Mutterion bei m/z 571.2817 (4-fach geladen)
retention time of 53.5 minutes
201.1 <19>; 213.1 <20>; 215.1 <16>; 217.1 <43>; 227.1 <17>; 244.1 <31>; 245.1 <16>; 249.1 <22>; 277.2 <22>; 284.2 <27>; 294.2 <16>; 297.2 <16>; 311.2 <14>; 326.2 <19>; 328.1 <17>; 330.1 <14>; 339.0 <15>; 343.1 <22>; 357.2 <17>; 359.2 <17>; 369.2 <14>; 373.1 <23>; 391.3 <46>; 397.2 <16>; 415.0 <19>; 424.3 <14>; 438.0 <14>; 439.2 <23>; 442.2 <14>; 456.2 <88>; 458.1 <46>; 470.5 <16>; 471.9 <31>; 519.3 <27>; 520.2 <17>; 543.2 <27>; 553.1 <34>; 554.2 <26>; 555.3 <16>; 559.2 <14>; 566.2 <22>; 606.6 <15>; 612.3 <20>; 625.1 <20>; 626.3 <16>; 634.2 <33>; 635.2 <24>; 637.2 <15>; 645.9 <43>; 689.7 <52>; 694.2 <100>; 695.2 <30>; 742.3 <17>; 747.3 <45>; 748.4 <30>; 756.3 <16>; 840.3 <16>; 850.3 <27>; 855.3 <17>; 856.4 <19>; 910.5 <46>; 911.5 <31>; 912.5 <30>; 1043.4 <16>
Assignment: DTMTGHWEIMGLYIDKPFK (99%)
Modifications: none; Molecular formula: C105H156N24O29S2; Intensity explained: 25%; Backbone bonds with an ion: 9 of 18; Source protein: Phosphopentomutase (drm, P46353); Residues: 86-104; Species: Bacillus subtilis; Precursor neutral mass: 2281.098 Da; Residues the ladder does not order: D1-T2, G5-L12, F18-K19
Matched peaks: 689.7 y17+++; 910.5 y7+; 391.3 y3+; 747.3 y6+; 217.1 b2+; 645.9 y16+++; 634.2 y5+; 911.5 y7+ iso1; 519.3 y4+; 612.3 y15+++; 294.2 y2+

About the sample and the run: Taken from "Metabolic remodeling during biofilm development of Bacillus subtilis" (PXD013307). The sample was sourced from Bacillus subtilis subsp. subtilis NCIB 3610 = ATCC 6051 = DSM 10. Time-resolved study of metabolic remodeling during pellicle biofilm development in Bacillus subtilis, combining metabolomics, transcriptomics and proteomics. Biofilm cells were sampled at time points from 8 to 32 hours of growth; these runs are proteomic analyses of late biofilm time points. Cell pellets lysed in 6 M guanidine HCl with heating, methanol precipitation, reduction/alkylation (TCEP/CAA) in urea, overnight trypsin digestion, Strata-X desalting; peptides analysed by nanoLC-MS/MS on Orbitrap instruments. Recorded for this sample: strain: NCIB 3610; material: pellicle biofilm cells; time: 32 h. Protease used: trypsin. Fragmentation type: HCD. Fragment tolerance: 0.5 m/z.